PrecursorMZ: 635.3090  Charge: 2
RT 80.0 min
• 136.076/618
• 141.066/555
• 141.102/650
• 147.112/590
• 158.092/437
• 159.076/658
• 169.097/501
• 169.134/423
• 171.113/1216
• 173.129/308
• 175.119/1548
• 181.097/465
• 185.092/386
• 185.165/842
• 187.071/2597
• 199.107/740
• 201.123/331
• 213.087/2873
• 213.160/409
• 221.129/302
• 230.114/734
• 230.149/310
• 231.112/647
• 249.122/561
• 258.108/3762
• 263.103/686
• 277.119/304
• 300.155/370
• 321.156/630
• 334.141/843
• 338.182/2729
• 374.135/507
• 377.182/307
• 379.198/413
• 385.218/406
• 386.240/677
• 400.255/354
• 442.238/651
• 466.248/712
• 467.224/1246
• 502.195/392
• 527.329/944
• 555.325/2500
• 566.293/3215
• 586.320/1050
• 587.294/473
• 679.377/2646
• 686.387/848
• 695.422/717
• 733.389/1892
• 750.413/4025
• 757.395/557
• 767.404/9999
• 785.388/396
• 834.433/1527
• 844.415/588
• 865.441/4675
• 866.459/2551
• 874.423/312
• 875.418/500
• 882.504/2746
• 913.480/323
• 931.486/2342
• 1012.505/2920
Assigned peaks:
175.12	y1 +R
338.18	y2 +Y
467.22	y3 +E
566.29	y4 +V
679.38	y5 +I
750.41	y6 +A
865.44	y7 +D
1012.51	y8 +F
258.11	b3 +AGE
158.09	y1-NH3
321.16	y2-NH3
733.39	y6-NH3
502.20	b5-H2O
785.39	b8-H2O
230.11	a3
300.16	internal-DAI
334.14	internal-GEF
136.08	Imm-Y
Hits:
1. AGEFDAIVEYR | 99%
Elemental formula: C57H84N14O19
Explained intensity: 41%
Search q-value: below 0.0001
Protein: ABC superfamily transporter subunit (Periplasmic-binding component) (yejA, Q1LLF1)
Protein's organism: Cupriavidus metallidurans
Precursor neutral mass: 1268.603 Da
Residues the ladder does not order: A1-E3

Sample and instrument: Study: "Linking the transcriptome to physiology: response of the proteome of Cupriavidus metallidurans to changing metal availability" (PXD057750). Sample: Cupriavidus metallidurans CH34. Sample details: medium: Tris-buffered mineral salt medium with sodium gluconate. Peptides were generated by digestion with trypsin. The measurements used Orbitrap Exploris 480 as the mass spectrometer and HCD for fragmentation.